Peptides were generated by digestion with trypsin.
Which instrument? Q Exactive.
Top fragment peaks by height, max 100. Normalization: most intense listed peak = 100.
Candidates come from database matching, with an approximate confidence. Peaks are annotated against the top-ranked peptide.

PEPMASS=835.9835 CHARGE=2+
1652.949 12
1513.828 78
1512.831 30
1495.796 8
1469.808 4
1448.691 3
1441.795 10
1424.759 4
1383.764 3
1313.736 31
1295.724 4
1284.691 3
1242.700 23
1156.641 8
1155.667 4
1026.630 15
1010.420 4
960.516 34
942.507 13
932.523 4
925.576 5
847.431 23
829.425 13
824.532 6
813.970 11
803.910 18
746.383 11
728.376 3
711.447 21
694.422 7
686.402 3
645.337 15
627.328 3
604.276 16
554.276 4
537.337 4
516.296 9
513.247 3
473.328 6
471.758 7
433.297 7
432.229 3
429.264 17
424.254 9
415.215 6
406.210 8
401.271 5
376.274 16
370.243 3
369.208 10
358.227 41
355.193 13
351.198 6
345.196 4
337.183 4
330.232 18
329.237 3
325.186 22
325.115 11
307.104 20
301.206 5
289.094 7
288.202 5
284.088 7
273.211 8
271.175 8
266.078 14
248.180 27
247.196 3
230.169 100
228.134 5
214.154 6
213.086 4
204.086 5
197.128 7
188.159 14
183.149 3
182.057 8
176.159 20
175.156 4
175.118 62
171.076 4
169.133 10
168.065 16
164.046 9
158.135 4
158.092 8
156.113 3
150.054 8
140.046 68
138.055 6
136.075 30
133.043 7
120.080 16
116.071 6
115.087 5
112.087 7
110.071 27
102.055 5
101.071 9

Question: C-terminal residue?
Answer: Arginine, symbol R.

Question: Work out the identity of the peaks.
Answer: y1 at 175.12; y2 at 288.20; y6 at 711.45; y7 at 824.53; y8 at 925.58; y9 at 1026.63; y10 at 1155.67; y11 at 1242.70; y12 at 1313.74; b1 at 358.23; b2 at 429.26; b3 at 516.30; b4 at 645.34; b5 at 746.38; b6 at 847.43; b7 at 960.52; b9 at 1156.64; b10 at 1284.69; b11 at 1383.76; y1-NH3 at 158.09; y2-NH3 at 271.18; y3-NH3 at 370.24; y6-NH3 at 694.42; y12-H2O at 1295.72; b4-H2O at 627.33; b5-H2O at 728.38; b6-H2O at 829.43; b7-H2O at 942.51; a1 at 330.23; a2 at 401.27; a7 at 932.52; int PVQ at 325.19; int PVQV at 424.25; int PVQVL at 537.34; imm. Q at 101.07; imm. E at 102.06; imm. R-NH3 at 112.09; whole tag at 230.17

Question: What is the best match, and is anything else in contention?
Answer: [TMT6plex]-QASETTLPVQVLR (99%)